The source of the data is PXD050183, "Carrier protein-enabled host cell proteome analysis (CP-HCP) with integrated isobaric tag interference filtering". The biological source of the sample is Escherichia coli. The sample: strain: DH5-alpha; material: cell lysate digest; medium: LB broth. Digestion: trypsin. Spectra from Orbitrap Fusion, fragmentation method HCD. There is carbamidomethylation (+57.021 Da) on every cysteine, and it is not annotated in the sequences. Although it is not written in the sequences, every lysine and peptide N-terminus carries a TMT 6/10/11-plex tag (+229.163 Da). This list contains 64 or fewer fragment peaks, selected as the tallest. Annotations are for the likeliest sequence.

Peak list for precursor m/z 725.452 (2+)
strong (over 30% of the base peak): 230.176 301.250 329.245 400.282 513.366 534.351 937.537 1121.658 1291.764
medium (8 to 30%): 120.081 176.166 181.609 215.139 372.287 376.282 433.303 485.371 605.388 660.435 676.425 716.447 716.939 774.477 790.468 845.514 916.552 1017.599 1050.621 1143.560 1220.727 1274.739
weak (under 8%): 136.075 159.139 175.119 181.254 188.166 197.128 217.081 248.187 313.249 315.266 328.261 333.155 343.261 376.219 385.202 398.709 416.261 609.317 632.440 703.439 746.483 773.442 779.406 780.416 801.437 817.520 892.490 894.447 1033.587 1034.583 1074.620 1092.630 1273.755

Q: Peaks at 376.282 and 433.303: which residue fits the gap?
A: A difference of 57.021 is observed; it matches glycine (G), residue mass 57.021.

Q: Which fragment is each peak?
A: 376.282 y(1) +K; 433.303 y(2) +G; 534.351 y(3) +T; 605.388 y(4) +A; 676.425 y(5) +A; 790.468 y(6) +N; 937.537 y(7) +F; 1050.621 y(8) +I; 1121.658 y(9) +A; 329.245 b(1) +V; 400.282 b(2) +A; 513.366 b(3) +I; 660.435 b(4) +F; 774.477 b(5) +N; 845.514 b(6) +A; 916.552 b(7) +A; 1017.599 b(8) +T; 1074.620 b(9) +G; 773.442 y(6)-NH3; 1033.587 y(8)-NH3; 301.250 a(1); 372.287 a(2); 485.371 a(3); 632.440 a(4); 746.483 a(5); 817.520 a(6); 716.447 prec-H2O(2+); 716.939 prec-NH3(2+); 120.081 imm F; 1034.583 y(8)-NH3 M+1

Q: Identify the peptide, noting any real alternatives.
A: VAIFNAATGK
Certainty: 99%